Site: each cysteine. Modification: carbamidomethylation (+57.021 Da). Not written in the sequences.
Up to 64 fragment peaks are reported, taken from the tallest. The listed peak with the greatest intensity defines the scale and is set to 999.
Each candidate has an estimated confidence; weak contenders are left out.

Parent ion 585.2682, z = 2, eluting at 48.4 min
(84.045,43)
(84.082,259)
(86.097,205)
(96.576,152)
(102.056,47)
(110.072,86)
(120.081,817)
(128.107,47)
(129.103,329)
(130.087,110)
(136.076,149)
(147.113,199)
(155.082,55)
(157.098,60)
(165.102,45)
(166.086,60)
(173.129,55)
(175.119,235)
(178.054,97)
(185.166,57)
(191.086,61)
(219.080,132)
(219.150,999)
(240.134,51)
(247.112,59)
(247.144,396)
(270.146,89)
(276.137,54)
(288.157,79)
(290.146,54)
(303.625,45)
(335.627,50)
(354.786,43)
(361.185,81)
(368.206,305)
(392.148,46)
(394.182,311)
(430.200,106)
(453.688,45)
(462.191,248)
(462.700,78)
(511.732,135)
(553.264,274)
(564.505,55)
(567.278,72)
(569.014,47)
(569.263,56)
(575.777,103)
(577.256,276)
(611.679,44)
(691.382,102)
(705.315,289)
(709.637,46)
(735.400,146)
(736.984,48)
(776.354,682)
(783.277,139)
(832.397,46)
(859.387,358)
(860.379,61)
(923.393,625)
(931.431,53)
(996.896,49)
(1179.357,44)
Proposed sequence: FVM[+15.9949]AQDTADR - secure
Mods: oxidation on M3 | Chemical formula: C48H76N14O18S | Theoretical neutral mass: 1168.5183 Da | Intensity explained: 61% | Bond coverage: 8 of 9 | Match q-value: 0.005 | Species: Caenorhabditis elegans | Termini: one end was not made by the enzyme
Identified fragments: {"84.045": "imm Q-NH3", "120.081": "imm F", "175.119": "y1", "191.086": "int(M[+15.9949]A-CO)", "219.080": "int(M[+15.9949]A)", "219.150": "a2", "247.112": "int(VM[+15.9949])", "247.144": "b2", "290.146": "y2", "361.185": "y3", "394.182": "b3", "430.200": "y8-CH4SO++", "453.688": "y8-NH3++", "462.191": "y8++", "511.732": "y9++", "553.264": "precursor-CH4SO++", "577.256": "y5", "705.315": "y6", "776.354": "y7", "859.387": "y8-CH4SO", "923.393": "y8"}

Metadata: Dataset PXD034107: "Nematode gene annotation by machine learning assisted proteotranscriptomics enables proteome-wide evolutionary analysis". Origin (species): Caenorhabditis elegans. The sample: fraction: gel slice 7. Protein cleavage by trypsin. Instrument and fragmentation method: Q Exactive, HCD.